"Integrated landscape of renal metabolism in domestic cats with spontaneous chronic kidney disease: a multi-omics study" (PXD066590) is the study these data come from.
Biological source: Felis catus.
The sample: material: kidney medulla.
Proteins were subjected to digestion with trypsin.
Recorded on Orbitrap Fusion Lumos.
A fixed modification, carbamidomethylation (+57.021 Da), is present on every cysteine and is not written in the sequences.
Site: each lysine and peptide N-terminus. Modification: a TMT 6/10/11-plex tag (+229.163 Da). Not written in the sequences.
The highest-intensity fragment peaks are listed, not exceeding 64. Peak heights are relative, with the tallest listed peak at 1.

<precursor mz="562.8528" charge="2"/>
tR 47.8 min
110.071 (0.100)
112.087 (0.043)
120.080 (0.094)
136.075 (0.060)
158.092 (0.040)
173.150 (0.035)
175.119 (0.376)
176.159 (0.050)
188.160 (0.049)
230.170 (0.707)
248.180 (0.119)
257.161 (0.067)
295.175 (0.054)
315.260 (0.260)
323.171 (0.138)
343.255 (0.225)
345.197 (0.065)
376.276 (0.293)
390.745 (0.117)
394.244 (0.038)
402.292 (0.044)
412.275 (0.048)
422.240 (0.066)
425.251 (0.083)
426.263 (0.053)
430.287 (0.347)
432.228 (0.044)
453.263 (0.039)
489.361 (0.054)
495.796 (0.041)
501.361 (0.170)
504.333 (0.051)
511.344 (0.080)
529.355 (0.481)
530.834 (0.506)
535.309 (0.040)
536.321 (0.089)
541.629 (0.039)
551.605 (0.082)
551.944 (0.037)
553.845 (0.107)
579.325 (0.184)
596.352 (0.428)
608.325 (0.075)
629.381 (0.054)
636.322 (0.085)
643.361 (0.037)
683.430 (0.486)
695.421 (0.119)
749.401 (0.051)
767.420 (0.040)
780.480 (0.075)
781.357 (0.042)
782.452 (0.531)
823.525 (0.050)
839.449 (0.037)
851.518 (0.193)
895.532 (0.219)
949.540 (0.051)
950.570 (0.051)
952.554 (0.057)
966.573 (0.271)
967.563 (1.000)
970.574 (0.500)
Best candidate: ISVPGPAVR [very strong]
PTMs: only the fixed ones
Calculated monoisotopic mass: 1123.6916 Da
Precursor error: -0.5 ppm
Bonds covered: 7 of 8
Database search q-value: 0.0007
Species: Felis catus
Neutral mass: 1123.691 Da
Order not shown by the fragments: P4-G5
Matched peaks: 175.119 y1, 596.352 y6, 695.421 y7, 782.452 y8, 343.255 b1, 430.287 b2, 529.355 b3, 683.430 b5, 780.480 b6, 851.518 b7, 158.092 y1-NH3, 257.161 y2-NH3, 425.251 y4-NH3, 579.325 y6-NH3, 412.275 b2-H2O, 511.344 b3-H2O, 315.260 a1, 402.292 a2, 501.361 a3, 823.525 a7, 553.845 precursor-H2O 2+, 323.171 internal PGPA, 422.240 internal PGPAV, 112.087 Imm-R-NH3, 230.170 intact tag